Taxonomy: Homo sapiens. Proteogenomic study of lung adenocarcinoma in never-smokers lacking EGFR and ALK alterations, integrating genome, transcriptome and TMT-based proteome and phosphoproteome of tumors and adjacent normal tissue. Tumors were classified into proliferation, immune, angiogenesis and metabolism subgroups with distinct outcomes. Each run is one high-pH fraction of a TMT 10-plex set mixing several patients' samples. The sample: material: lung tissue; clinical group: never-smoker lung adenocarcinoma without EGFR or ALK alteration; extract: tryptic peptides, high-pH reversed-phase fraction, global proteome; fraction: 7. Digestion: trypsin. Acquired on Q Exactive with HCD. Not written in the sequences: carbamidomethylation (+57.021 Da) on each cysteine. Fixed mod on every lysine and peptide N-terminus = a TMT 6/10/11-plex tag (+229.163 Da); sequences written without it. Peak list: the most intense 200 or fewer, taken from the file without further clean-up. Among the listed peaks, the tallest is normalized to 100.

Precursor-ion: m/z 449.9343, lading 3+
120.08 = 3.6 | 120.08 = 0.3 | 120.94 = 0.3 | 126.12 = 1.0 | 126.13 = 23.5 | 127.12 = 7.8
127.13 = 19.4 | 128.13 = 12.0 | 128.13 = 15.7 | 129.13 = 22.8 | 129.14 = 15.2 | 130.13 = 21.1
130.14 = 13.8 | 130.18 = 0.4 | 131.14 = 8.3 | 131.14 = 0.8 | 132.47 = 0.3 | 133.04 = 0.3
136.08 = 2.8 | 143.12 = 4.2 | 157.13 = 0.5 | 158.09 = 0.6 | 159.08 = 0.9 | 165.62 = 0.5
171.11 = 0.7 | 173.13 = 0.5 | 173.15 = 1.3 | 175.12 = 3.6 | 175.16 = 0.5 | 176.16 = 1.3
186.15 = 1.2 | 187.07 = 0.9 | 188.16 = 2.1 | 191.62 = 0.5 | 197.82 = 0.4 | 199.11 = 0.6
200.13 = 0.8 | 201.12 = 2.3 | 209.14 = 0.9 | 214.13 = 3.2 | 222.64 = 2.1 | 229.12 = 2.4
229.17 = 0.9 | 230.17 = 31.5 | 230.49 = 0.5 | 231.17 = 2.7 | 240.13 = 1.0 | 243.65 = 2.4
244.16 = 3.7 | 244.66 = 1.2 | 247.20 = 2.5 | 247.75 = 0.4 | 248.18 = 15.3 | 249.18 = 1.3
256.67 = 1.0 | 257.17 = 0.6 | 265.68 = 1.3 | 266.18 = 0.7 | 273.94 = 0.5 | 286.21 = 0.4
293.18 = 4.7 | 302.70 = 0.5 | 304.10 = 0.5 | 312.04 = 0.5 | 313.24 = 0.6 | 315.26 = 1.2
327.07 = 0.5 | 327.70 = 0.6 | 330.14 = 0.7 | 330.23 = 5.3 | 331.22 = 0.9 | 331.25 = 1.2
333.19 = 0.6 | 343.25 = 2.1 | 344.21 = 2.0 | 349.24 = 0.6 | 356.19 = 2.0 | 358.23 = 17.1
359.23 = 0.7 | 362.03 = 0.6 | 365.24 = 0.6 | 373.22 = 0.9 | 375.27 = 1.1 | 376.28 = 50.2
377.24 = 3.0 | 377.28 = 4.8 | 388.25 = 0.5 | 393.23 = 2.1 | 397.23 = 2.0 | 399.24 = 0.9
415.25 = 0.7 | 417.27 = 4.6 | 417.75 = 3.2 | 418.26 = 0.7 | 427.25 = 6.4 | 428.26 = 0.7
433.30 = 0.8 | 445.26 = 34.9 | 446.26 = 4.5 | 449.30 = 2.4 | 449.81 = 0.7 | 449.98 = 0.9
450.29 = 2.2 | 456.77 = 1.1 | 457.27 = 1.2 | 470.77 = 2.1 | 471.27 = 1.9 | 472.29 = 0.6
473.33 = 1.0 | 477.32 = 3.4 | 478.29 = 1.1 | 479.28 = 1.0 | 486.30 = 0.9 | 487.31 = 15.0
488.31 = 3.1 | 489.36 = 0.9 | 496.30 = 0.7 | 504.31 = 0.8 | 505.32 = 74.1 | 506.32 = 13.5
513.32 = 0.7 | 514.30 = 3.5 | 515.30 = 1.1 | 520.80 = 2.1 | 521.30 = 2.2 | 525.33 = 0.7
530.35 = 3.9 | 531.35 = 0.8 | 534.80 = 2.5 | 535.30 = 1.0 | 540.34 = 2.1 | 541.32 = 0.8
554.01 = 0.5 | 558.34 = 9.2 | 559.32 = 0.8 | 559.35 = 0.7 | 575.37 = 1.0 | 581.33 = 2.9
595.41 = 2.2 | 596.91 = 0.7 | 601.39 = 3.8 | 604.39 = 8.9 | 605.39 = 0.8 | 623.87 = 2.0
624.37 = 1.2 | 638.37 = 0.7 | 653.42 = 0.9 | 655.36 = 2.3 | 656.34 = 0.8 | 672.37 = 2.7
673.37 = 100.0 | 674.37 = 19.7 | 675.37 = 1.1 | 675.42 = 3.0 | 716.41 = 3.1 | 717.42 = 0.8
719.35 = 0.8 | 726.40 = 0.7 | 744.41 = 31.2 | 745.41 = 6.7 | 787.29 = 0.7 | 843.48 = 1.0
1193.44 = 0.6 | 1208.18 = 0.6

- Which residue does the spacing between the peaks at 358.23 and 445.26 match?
  Peak-to-peak difference 87.03; matches serine (S), residue mass 87.03.

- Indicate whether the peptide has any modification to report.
  No modifications to list.

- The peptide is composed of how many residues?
  8 residues long.

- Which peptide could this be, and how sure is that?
  QSLDAVEK, secure

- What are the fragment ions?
  673.37 b4; 505.32 y2; 376.28 y1; 445.26 b2; 230.17 cleaved tag; 744.41 b5; 126.13 reporter ion; 129.13 reporter ion; 130.13 reporter ion; 674.37 b4 isotope; 127.13 reporter ion; 358.23 b1; 128.13 reporter ion; 129.14 reporter ion; 487.31 y2-18; 130.14 reporter ion; 506.32 y2 isotope; 128.13 reporter ion; 558.34 b3; 604.39 y3; 131.14 reporter ion; 127.12 reporter ion; 745.41 b5 isotope; 427.25 b2-18; 330.23 a1; 377.28 y1 isotope; 417.27 a2; 446.26 b2 isotope; 143.12 int AV-28; 530.35 a3; 244.16 y2-18^2+; 488.31 y2-18 isotope; 716.41 a5; 675.42 y4; 231.17 cleaved tag isotope; 229.12 int LD; 201.12 int SL; 655.36 b4-18; 540.34 b3-18; 244.66 y2-18^2+ isotope; 675.37 b4 2nd isotope; 126.12 reporter ion; 843.48 b6; 187.07 int DA; 159.08 int DA-28; 656.34 b4-17; 717.42 a5 isotope; 131.14 reporter ion; 605.39 y3 isotope; 541.32 b3-17; 531.35 a3 isotope; 359.23 b1 isotope; 171.11 int AV; 559.35 b3 isotope; 726.40 b5-18; 173.13 int SL-28; 302.70 y3^2+

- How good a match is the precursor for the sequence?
  Calculated m/z: 449.9343; error: 0.0 ppm.

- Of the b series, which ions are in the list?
  b1, b2, b3, b4, b5 and b6.

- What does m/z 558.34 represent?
  The peak at m/z 558.34 is b3: the first 3 residues (QSL), charge 1+.